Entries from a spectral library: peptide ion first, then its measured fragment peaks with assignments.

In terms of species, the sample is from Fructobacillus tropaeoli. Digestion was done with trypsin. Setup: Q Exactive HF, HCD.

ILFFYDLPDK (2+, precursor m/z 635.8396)
  69.07 | 21
  70.07 | 30 [immonium P]
  72.08 | 38
  74.06 | 10
  84.08 | 13 [immonium K-NH3]
  86.10 | 999 [immonium L/I]
  120.08 | 258 [immonium F]
  129.10 | 21 [y1-H2O]
  130.09 | 13 [y1-NH3]
  136.08 | 51 [immonium Y]
  147.11 | 46 [y1]
  199.18 | 480 [a2]
  213.09 | 28 [PD internal]
  227.18 | 269 [b2]
  233.16 | 36 [LF-CO internal]
  261.16 | 28 [LF internal]
  262.14 | 26 [y2]
  267.15 | 100 [FF-CO internal]
  279.10 | 15 [YD internal]
  283.15 | 14
  295.14 | 69 [FF internal]
  303.72 | 30
  329.22 | 13
  341.18 | 35 [y3-H2O]
  359.19 | 324 [y3]
  374.24 | 22 [b3]
  376.19 | 15
  392.18 | 16 [YDL internal]
  426.16 | 55 [FYD internal]
  472.28 | 87 [y4]
  573.23 | 25 [FFYD internal]
  587.30 | 28 [y5]
  658.33 | 12
  750.36 | 30 [y6]
Est. probability: 99%

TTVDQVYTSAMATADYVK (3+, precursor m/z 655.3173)
  56.05 | 87
  60.05 | 36 [immonium S]
  61.01 | 25
  70.07 | 30
  72.08 | 155 [immonium V]
  74.06 | 85 [y1^2]
  84.05 | 19 [immonium Q-NH3]
  84.08 | 35 [immonium K-NH3]
  86.10 | 116
  101.07 | 20 [immonium Q]
  104.05 | 203 [immonium M]
  120.08 | 537
  129.10 | 91 [y1-H2O]
  130.09 | 75 [y1-NH3]
  136.08 | 999 [immonium Y]
  147.11 | 93 [y1]
  157.10 | 21
  159.08 | 18 [SA internal]
  171.08 | 18
  173.09 | 22 [AT internal]
  173.13 | 17
  175.09 | 38
  175.11 | 61 [a2]
  177.10 | 56
  185.09 | 33 [b2-H2O]
  193.10 | 56
  203.10 | 66 [b2]
  205.10 | 122
  212.08 | 92
  221.09 | 37
  226.12 | 31 [ATA-H2O internal]
  244.09 | 42 [DQ internal]
  244.13 | 31 [ATA internal]
  246.18 | 28 [y2]
  251.10 | 23 [DY-CO internal]
  261.16 | 124
  265.12 | 73 [YT internal]
  279.10 | 22 [DY internal]
  284.16 | 31 [b3-H2O]
  288.12 | 22
  293.11 | 78
  306.15 | 25
  315.17 | 21
  315.20 | 41
  323.14 | 26
  334.14 | 20
  343.16 | 53 [VDQ internal]
  350.13 | 46 [ADY internal]
  360.22 | 43
  368.16 | 70
  409.24 | 36 [y3]
  435.20 | 23
  452.18 | 20
  461.27 | 71
  497.20 | 25
  524.27 | 28 [y4]
  527.25 | 17 [b5-H2O]
  595.31 | 24 [y5]
  608.33 | 18
  644.32 | 30 [b6]
  665.36 | 75
  696.35 | 43 [y6]
  767.39 | 34 [y7]
  812.43 | 40
Est. probability: 99%

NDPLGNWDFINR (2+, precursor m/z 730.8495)
  70.06 | 49
  70.07 | 999 [immonium P]
  70.07 | 17
  72.08 | 227
  80.17 | 24
  84.04 | 21
  84.08 | 26
  86.10 | 420 [immonium L/I]
  87.06 | 65 [a1]
  88.04 | 76 [immonium D]
  102.05 | 48
  110.44 | 21
  116.07 | 31
  120.08 | 60 [immonium F]
  129.10 | 44
  136.08 | 36
  143.08 | 26
  147.11 | 78
  158.09 | 28 [y1-NH3]
  159.09 | 28 [immonium W]
  161.09 | 27
  171.15 | 38
  175.12 | 134 [y1]
  183.15 | 652 [PL-CO internal]
  184.07 | 125
  185.06 | 65
  197.13 | 31
  202.08 | 152 [a2]
  211.14 | 199 [PL internal]
  213.05 | 30 [b2-NH3]
  213.09 | 42 [DP internal]
  230.08 | 216 [b2]
  268.09 | 34
  268.17 | 76 [PLG internal]
  270.14 | 89
  272.13 | 26 [y2-NH3]
  282.11 | 30
  289.16 | 134 [y2]
  298.14 | 25
  303.73 | 135
  309.12 | 28 [b3-H2O]
  310.10 | 75 [b3-NH3]
  326.17 | 27
  327.13 | 237 [b3]
  337.19 | 28
  343.23 | 50
  354.22 | 28
  365.18 | 24
  382.21 | 99 [PLGN internal]
  383.19 | 26 [DPLG internal]
  395.20 | 26
  402.24 | 72 [y3]
  412.22 | 30 [a4]
  440.21 | 29 [b4]
  549.31 | 181 [y4]
  616.31 | 27 [y10^2]
  616.81 | 32
  664.34 | 119 [y5]
  713.12 | 24
  850.43 | 37 [y6]
Est. probability: 99%

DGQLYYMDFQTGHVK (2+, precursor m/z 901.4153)
  70.07 | 46
  72.08 | 73 [immonium V]
  84.04 | 115 [immonium Q-NH3]
  84.08 | 103 [immonium K-NH3]
  86.10 | 167 [immonium L/I]
  88.04 | 26 [a1]
  101.07 | 704 [immonium Q]
  101.08 | 22
  110.07 | 102 [immonium H]
  120.08 | 34 [immonium F]
  129.07 | 34
  129.10 | 195 [y1-H2O]
  130.09 | 43 [y1-NH3]
  136.08 | 184 [immonium Y]
  145.06 | 49 [a2]
  147.11 | 96 [y1]
  169.13 | 37
  172.07 | 64
  173.06 | 210 [b2]
  175.12 | 27
  186.09 | 101 [GQ internal]
  190.08 | 224
  197.13 | 57
  213.28 | 68
  213.31 | 139
  214.16 | 23 [QL-CO internal]
  237.13 | 40 [HV internal]
  242.15 | 35 [QL internal]
  245.13 | 39
  246.18 | 63 [y2]
  249.16 | 79 [LY-CO internal]
  266.08 | 33
  273.12 | 27 [a3]
  277.16 | 71 [LY internal]
  283.10 | 116 [b3-H2O]
  294.16 | 32 [GHV internal]
  299.14 | 57 [YY-CO internal]
  299.17 | 39 [GQL internal]
  301.11 | 999 [b3]
  303.75 | 38
  327.13 | 33 [YY internal]
  347.23 | 22
  369.18 | 64
  383.24 | 68 [y3]
  386.20 | 64 [a4]
  392.18 | 22
  395.20 | 24 [TGHV internal]
  396.19 | 25 [b4-H2O]
  397.17 | 29 [b4-NH3]
  411.21 | 24
  414.20 | 260 [b4]
  417.22 | 21
  419.16 | 125
  429.22 | 53
  440.27 | 88 [y4]
  464.18 | 33
  466.23 | 23 [y8^2]
  532.24 | 58
  541.31 | 71 [y5]
  559.26 | 22
  560.23 | 22 [b5-NH3]
  577.26 | 62 [b5]
  652.34 | 28 [y6-NH3]
  669.37 | 46 [y6]
Est. probability: 99%

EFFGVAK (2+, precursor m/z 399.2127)
  69.07 | 15
  70.07 | 545
  72.08 | 100 [immonium V]
  84.04 | 47 [immonium E-H2O]
  84.08 | 156 [immonium K-NH3]
  86.10 | 358
  101.11 | 17 [immonium K]
  102.06 | 46 [a1]
  103.05 | 14
  110.07 | 45
  120.08 | 999 [immonium F]
  129.10 | 251 [y1-H2O]
  130.09 | 139 [y1-NH3]
  136.08 | 29
  147.11 | 268 [y1]
  157.10 | 32 [GV internal]
  175.12 | 11
  183.15 | 220
  186.09 | 27
  186.12 | 31
  199.18 | 25
  200.14 | 49 [y2-H2O]
  201.12 | 14 [y2-NH3]
  204.10 | 11
  205.10 | 31 [FG internal]
  211.14 | 43
  214.12 | 74
  215.14 | 12
  218.15 | 250 [y2]
  227.18 | 11
  228.13 | 40 [GVA internal]
  231.11 | 231
  232.14 | 12
  249.12 | 107 [a2]
  259.11 | 15 [b2-H2O]
  260.20 | 94
  267.15 | 11
  276.17 | 13
  303.72 | 19
  303.76 | 10
  304.17 | 54 [FGV internal]
  317.22 | 34 [y3]
  322.11 | 10
  325.19 | 61
  327.20 | 100
  340.13 | 17
  373.28 | 33
  374.24 | 256 [y4]
  378.18 | 17
  396.26 | 28
  406.18 | 41 [b3-H2O]
  424.25 | 98
  440.28 | 30
  463.20 | 13 [b4-H2O]
  472.35 | 12
  521.31 | 106 [y5]
  537.34 | 16
  586.39 | 50
  699.47 | 27
Est. probability: 99%

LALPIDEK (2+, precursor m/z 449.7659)
  60.05 | 12
  70.07 | 115 [immonium P]
  72.08 | 56
  84.04 | 22 [immonium E-H2O]
  84.08 | 70 [immonium K-NH3]
  86.10 | 999 [immonium L/I]
  102.06 | 11 [immonium E]
  110.07 | 104
  120.08 | 62
  129.10 | 71 [y1-H2O]
  130.09 | 35 [y1-NH3]
  136.08 | 40
  143.12 | 12
  147.11 | 63 [y1]
  150.03 | 13
  157.13 | 243 [a2]
  175.12 | 10
  183.15 | 67 [LP-CO internal]
  185.11 | 12
  185.13 | 350 [b2]
  201.12 | 14
  211.14 | 50 [LP internal]
  213.44 | 63
  223.15 | 11
  240.13 | 17
  253.19 | 17
  258.15 | 74 [y2-H2O]
  276.16 | 96 [y2]
  298.21 | 15 [b3]
  301.16 | 22 [y5^2]
  303.73 | 20
  326.17 | 111 [PID internal]
  361.03 | 19
  363.03 | 22
  391.18 | 110 [y3]
  427.22 | 16
  439.26 | 20 [LPID internal]
  455.21 | 55 [PIDE internal]
  504.27 | 31 [y4]
  583.31 | 16 [y5-H2O]
  601.32 | 244 [y5]
  714.40 | 41 [y6]
  785.44 | 13 [y7]
Est. probability: 99%